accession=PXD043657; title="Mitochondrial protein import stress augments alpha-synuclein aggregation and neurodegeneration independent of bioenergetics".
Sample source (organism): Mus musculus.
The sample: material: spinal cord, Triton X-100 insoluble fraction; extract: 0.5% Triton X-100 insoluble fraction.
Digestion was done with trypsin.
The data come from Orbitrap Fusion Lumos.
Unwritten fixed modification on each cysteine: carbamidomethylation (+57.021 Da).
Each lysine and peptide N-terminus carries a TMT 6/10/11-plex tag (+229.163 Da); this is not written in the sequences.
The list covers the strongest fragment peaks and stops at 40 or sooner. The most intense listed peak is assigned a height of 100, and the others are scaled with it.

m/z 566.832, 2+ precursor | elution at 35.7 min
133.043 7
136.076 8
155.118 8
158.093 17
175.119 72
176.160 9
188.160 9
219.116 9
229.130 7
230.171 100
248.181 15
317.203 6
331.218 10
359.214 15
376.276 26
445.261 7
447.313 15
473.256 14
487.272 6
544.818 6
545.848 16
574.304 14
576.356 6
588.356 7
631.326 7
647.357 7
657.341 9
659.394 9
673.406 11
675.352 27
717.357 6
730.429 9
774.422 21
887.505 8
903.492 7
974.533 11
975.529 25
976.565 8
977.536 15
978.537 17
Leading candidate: ETNTVLAR
ID confidence: 99%
Competing matches: none close
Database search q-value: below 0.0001
Species: Mus musculus
Measured neutral mass: 1131.649 Da
Marked peaks: 158.09 = y1-NH3 | 175.12 = y1 | 229.13 = y2-NH3 | 230.17 = tag ion | 331.22 = a1 | 359.21 = b1 | 574.30 = b3 | 647.36 = a4 | 657.34 = b4-H2O | 673.41 = y6 | 675.35 = b4 | 774.42 = b5 | 887.51 = b6